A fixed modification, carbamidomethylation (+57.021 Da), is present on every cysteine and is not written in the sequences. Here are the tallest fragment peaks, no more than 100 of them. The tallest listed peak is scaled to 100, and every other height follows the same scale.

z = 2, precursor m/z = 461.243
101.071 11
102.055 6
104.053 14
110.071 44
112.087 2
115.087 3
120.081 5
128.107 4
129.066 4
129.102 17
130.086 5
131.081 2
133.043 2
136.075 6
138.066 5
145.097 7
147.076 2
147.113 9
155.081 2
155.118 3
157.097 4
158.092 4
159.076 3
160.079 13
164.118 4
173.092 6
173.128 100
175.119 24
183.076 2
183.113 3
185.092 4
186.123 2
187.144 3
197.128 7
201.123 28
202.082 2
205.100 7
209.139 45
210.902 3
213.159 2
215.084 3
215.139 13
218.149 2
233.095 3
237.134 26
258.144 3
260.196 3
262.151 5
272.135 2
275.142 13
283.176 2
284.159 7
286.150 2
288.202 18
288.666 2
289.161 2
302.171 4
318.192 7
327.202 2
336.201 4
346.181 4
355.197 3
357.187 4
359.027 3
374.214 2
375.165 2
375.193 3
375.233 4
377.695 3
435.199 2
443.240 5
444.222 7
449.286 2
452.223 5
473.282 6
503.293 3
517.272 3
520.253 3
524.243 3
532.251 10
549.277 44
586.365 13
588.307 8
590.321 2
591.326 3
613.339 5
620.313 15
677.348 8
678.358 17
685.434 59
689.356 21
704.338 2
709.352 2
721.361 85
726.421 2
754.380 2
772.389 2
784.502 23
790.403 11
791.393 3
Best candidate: TVTAPYNR, probability 0.99
Molecular formula: C40H64N12O13
Matched intensity: 38%
Bond coverage: 6 of 7
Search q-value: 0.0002
Protein: Unconventional myosin-VI-like isoform X1 (LOC116306798, A0A6P8J413)
Protein positions: 40-47
Observed mass: 920.471 Da
Residues the ladder does not order: T1-V2
Ion assignments: 112.087 is immonium R-NH3, 136.075 is immonium Y, 158.092 is y1-NH3, 173.128 is a2, 175.119 is y1, 183.113 is b2-H2O, 201.123 is b2, 272.135 is y2-NH3, 275.142 is y4++, 284.159 is b3-H2O, 289.161 is y2, 302.171 is b3, 355.197 is b4-H2O, 375.165 is PYN internal, 435.199 is y3-NH3, 452.223 is y3, 532.251 is y4-NH3, 549.277 is y4, 620.313 is y5, 704.338 is y6-NH3, 721.361 is y6
Another precursor seems to contribute: HVVLVAQR (2+), giving 237.134 is b2, 336.201 is b3, 374.214 is y3, 449.286 is b4, 473.282 is y4, 586.365 is y5, 685.434 is y6, 784.502 is y7

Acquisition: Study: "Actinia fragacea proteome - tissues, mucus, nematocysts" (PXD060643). Derived from Actinia fragacea. Proteome survey of the sea anemone Actinia fragacea, comparing the venomous nematocyst extract with four tissues (acrorhagi, tentacles, mesenteric filaments, column) and mucus secretion. Nematocysts were isolated from pooled tentacles of specimen batches, and tissues and mucus were dissected from three specimens, to catalogue toxins, antimicrobial peptides and other bioactive proteins. Experimental condition: material: nematocysts; extract: SDT buffer protein extract, trypsin digest. Protease used: trypsin. Instrument for these spectra: Q Exactive HF.